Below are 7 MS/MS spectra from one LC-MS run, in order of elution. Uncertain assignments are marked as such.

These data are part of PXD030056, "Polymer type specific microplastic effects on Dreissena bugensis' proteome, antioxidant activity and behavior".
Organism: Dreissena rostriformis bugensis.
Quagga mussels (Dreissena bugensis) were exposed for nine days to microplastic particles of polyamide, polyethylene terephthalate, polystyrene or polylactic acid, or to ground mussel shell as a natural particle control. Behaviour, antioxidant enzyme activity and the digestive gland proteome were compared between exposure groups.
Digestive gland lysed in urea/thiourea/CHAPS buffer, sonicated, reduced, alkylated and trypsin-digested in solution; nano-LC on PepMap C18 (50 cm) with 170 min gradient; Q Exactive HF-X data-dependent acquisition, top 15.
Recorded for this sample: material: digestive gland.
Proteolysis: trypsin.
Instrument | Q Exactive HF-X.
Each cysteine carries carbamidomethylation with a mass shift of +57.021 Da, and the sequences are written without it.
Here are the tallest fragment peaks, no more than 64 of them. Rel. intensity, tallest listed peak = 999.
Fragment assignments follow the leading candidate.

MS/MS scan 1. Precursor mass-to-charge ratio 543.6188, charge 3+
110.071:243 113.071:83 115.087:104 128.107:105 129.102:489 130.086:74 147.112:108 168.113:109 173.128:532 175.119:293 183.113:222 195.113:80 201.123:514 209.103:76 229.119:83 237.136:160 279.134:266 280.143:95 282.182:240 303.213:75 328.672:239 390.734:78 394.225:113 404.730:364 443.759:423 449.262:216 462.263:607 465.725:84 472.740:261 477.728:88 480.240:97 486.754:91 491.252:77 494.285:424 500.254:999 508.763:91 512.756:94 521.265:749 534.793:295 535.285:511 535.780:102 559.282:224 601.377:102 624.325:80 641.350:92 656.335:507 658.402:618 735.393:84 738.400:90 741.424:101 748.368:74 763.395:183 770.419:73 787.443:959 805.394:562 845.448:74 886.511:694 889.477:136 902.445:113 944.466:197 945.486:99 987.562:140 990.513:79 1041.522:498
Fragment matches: 175.119 [y1] | 280.143 [y5^2] | 328.672 [y6^2] | 535.780 [b9^2] | 559.282 [y5] | 656.335 [y6] | 741.424 [b6]
Putative peptide: RIVEKDTMPPTGER
Probability: 0.60
Could also be: something else [0.40]
Likely also present: VTVEGNALKR, 2+, precursor 543.82. Ions: 201.123 [b2] | 303.213 [y2] | 601.377 [y5] | 658.402 [y6] | 787.443 [y7] | 886.511 [y8] | 987.562 [y9]

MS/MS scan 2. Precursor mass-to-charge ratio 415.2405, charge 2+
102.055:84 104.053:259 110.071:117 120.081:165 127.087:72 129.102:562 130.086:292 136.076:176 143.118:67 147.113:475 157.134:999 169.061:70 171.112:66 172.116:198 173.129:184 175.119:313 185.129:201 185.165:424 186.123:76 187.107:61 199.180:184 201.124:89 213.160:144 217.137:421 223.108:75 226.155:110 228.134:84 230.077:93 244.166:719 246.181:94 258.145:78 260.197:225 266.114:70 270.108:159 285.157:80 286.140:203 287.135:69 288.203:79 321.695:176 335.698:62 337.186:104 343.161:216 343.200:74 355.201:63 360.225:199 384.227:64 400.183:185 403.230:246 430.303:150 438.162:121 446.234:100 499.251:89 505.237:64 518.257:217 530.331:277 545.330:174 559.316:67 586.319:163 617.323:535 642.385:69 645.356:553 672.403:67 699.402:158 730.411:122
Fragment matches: 129.102 [y1-H2O] | 130.086 [y1-NH3] | 147.113 [y1] | 157.134 [a2] | 185.129 [b2] | 246.181 [y2] | 285.157 [int GIN] | 286.140 [int LDG] | 343.200 [y3-NH3] | 360.225 [y3] | 384.227 [int GINV] | 400.183 [int DGIN] | 530.331 [y5] | 645.356 [y6]
Putative peptide: ALDGINVK
Probability: 0.85
Could also be: something else [0.15]
PTMs: none

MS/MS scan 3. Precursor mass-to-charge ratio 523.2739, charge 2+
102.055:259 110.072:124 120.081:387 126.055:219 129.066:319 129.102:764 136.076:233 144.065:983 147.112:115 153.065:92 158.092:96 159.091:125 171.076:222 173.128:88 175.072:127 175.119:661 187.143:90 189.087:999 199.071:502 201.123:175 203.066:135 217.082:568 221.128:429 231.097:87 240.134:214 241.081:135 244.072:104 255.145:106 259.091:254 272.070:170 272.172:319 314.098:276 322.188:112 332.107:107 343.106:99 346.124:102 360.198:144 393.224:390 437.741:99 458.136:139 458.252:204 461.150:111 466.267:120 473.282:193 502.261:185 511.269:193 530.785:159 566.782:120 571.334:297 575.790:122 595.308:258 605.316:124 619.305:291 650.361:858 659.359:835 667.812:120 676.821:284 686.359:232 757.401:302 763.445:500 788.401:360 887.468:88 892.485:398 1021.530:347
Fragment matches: 102.055 [immonium E] | 158.092 [y1-NH3] | 159.091 [immonium W] | 175.119 [y1] | 240.134 [b3-H2O] | 360.198 [y3] | 473.282 [y4] | 659.359 [y5] | 788.401 [y6] | 887.468 [y7]
Putative peptide: GTVEWLNAR
Probability: 0.98
Could also be: none in contention
PTMs: none
Likely also present: DTDSEEEIKEAFR, 3+, precursor 523.57. Ions: 217.082 [b2] | 322.188 [y2] | 332.107 [b3] | 393.224 [y3] | 650.361 [y5] | 763.445 [y6] | 892.485 [y7] | 1021.530 [y8]

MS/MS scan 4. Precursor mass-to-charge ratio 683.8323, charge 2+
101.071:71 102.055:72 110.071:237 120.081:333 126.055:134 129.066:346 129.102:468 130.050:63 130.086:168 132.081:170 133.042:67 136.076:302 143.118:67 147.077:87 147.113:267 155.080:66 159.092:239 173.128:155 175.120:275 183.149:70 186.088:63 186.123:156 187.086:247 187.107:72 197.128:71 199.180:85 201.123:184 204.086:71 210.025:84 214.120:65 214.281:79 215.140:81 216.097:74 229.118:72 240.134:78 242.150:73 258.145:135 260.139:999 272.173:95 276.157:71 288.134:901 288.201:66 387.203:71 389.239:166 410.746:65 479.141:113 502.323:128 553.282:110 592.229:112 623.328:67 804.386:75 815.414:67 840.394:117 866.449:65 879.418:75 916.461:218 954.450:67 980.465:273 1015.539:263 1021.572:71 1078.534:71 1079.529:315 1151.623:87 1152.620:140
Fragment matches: -
Putative peptide: no peptide assigned

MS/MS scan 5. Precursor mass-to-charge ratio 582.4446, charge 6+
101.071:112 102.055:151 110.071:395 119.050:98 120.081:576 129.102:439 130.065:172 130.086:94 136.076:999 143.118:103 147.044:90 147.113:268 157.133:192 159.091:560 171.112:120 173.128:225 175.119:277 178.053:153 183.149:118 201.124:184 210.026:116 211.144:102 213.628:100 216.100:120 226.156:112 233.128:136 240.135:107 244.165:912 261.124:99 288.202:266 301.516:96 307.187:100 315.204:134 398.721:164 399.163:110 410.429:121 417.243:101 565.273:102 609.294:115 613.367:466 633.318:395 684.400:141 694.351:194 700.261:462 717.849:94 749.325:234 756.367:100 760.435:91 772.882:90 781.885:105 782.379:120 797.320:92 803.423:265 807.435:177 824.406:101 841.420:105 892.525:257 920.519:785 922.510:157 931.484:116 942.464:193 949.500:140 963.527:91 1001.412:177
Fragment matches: -
Putative peptide: no reliable match

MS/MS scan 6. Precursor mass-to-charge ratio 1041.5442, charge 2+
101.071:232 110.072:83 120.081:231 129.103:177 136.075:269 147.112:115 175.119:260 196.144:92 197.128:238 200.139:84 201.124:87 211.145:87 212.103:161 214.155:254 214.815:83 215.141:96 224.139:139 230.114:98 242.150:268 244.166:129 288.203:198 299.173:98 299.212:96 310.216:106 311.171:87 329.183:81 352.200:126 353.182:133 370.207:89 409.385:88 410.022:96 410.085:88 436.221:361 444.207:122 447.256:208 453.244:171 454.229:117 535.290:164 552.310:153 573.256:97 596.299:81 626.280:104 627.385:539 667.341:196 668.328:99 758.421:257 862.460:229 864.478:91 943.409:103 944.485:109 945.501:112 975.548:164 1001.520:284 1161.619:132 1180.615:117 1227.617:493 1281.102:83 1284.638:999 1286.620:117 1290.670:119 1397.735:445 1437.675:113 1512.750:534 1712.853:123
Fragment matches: -
Putative peptide: no confident match

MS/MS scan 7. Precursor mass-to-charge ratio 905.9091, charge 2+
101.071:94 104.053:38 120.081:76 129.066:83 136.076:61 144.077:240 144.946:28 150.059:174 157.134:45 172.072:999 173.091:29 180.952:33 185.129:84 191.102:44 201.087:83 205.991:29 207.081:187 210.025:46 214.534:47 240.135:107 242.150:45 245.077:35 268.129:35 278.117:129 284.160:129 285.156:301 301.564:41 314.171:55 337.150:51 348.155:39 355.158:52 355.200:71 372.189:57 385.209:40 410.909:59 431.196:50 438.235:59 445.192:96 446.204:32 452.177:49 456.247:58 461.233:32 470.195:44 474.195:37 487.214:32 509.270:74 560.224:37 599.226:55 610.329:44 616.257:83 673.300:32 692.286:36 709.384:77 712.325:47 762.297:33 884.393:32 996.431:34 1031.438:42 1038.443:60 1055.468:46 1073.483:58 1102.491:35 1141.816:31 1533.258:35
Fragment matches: -
Putative peptide: unidentified